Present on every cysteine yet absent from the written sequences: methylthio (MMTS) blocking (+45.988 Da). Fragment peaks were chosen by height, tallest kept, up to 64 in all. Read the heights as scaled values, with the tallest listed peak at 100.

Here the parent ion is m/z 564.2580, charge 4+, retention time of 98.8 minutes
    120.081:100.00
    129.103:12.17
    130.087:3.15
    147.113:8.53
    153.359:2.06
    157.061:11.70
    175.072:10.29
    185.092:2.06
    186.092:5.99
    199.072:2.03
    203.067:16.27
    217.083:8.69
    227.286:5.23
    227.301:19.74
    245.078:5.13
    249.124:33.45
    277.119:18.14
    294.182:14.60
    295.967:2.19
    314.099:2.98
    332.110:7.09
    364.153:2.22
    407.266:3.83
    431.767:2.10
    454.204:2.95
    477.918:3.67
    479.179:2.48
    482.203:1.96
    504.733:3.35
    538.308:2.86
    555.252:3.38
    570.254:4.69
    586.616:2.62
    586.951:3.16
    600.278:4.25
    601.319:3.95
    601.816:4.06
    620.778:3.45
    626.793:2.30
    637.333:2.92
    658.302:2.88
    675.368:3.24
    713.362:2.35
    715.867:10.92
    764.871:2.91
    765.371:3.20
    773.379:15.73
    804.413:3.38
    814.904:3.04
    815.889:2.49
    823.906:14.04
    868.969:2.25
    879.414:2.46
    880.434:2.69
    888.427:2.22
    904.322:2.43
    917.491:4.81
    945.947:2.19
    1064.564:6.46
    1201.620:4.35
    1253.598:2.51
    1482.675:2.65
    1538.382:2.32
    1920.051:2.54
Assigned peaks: 120.08 (imm(F)), 249.12 (a2), 277.12 (b2), 203.07 (int. SD), 773.38 (y13++), 294.18 (y2), 823.91 (y14++), 129.10 (y1-H2O), 715.87 (y12++), 175.07 (int. SD-CO), 217.08 (int. ES), 147.11 (y1), 332.11 (int. ESD), 1064.56 (y8), 245.08 (int. DE), 917.49 (y7), 1201.62 (y9), 601.82 (y9++ iso1), 601.32 (y9++), 407.27 (y3), 804.41 (y6), 675.37 (y5), 765.37 (y13-NH3++ iso1), 130.09 (y1-NH3), 814.90 (y14-H2O++), 314.10 (int. ESD-H2O), 764.87 (y13-NH3++), 538.31 (y4), 479.18 (b4), 879.41 (y15-H2O++), 888.43 (y15++), 364.15 (b3), 945.95 (y16++), 199.07 (int. ES-H2O)
Top candidate: FESDETN[Deamidated]GTAHFLEHMIFK
P(correct): 98%
Modifications: deamidation on N7
Elemental formula: C101H144N24O33S
Monoisotopic mass: 2253.0048 Da
Explained intensity: 75%
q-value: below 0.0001
Residues whose order the peaks leave open: F1-E2, G8-A10

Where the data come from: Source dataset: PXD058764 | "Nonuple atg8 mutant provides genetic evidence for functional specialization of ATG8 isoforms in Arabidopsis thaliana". Source species: Arabidopsis thaliana. Conditions of this sample: strain: Col-0; material: seedlings, 7-day-old; extract: streptavidin pull-down of biotinylated proteins, on-bead trypsin digest. Enzymatic digestion was performed using trypsin. Fragmentation by HCD; spectra measured on Orbitrap Exploris 480.